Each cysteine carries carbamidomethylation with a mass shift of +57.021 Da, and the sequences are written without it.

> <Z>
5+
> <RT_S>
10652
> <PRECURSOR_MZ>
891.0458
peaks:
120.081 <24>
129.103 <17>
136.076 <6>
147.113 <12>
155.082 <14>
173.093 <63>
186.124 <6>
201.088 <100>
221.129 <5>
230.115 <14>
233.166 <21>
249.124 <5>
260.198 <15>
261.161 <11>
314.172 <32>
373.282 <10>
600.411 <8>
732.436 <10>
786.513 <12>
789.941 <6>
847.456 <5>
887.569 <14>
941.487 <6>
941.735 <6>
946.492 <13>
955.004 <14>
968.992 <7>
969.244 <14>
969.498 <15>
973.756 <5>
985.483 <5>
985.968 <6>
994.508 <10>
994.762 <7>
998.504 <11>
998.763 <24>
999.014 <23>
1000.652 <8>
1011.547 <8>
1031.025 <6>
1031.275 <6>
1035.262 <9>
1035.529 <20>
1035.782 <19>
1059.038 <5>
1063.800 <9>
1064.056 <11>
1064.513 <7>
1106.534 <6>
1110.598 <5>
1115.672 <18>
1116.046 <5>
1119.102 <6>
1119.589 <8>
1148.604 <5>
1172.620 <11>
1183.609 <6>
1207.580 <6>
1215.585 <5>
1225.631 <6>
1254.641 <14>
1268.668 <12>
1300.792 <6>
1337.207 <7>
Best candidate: AELFTQSCADLDKWLHGLESQIQSDDYGKDLTSVNILLK - 99%
Modified residues: only the fixed ones; Theoretical neutral mass: 4450.2002 Da; Intensity explained: 65%; Cleavages seen: 23 of 38; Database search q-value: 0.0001; From protein: Spectrin beta chain, non-erythrocytic 1 (SPTBN1, Q01082); Order not fixed by the main ion series: A1-E2, F4-Q6, C8-A9, D10-L15, G17-L18, S20-Q21, Q23-S24, G28-K29, S33-V34, N35-I36
Explained peaks:
120.081	F immonium
129.103	y1-H2O+
136.076	Y immonium
147.113	y1+
173.093	a2+
186.124	internal GK
201.088	b2+
221.129	internal FT-CO
230.115	internal TQ
233.166	internal LF-CO
249.124	internal FT
260.198	y2+
261.161	internal LF
314.172	b3+
373.282	y3+
600.411	y5+
732.436	y13++
786.513	y7+
789.941	y14++
847.456	y15++
887.569	y8+
946.492	y17-NH3++
955.004	y17++
1000.652	y9+
1011.547	y18++
1115.672	y10+
1119.102	y20++
1148.604	y30+++
1183.609	y21++
1215.585	b21++
1225.631	y32+++
1254.641	y33+++
1268.668	y23++
1300.792	y12+
1337.207	y24++

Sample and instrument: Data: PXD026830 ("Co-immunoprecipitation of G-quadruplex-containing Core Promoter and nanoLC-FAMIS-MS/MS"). Species sampled: Homo sapiens. Conditions of this sample: strain: HEK293T; material: nuclear extract; extract: pull-down with biotinylated G4-containing core promoter DNA; treatment: vehicle (DMSO). Peptides were generated by digestion with trypsin. Spectra were acquired by HCD fragmentation; the instrument was Orbitrap Exploris 480.